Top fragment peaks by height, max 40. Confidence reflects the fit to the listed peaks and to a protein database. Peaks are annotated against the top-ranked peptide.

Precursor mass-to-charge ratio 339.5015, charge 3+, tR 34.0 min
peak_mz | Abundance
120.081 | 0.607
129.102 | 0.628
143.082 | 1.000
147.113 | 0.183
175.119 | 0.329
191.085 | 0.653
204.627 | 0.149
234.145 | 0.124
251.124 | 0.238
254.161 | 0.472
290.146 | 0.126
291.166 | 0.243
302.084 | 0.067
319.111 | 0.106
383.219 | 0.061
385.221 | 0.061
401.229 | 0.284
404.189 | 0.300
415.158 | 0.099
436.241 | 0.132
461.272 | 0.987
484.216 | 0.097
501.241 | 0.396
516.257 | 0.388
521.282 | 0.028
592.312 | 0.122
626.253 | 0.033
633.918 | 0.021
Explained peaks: {"175.119": "y1 +R", "290.146": "y2 +D", "404.189": "y3 +N", "501.241": "y4 +P", "251.124": "y4^2", "254.161": "b2 +RP", "401.229": "b3 +F", "516.257": "b4 +D", "484.216": "y4-NH3", "383.219": "b3-H2O", "120.081": "immonium F"}
Hits: {"RPFDPNDR": "99%"}
Calculated monoisotopic mass: 1015.4835 Da; Mass error: -0.9 ppm; Intensity explained: 42%; Bond coverage: 6 of 7; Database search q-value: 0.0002; Protein match: Serine/arginine-rich splicing factor 7 (SRSF7, Q16629); Precursor neutral mass: 1015.483 Da; Order taken from the database: R1-P2

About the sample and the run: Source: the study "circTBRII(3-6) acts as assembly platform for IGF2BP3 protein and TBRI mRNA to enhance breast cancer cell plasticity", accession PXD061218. Sample organism: Homo sapiens. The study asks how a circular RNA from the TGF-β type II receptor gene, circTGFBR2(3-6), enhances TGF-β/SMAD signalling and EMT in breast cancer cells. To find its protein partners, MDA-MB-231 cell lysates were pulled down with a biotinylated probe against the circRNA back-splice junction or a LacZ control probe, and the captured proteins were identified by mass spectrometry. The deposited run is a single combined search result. Proteolysis was carried out with trypsin. The spectra come from Orbitrap Exploris 480, and fragmentation was by HCD.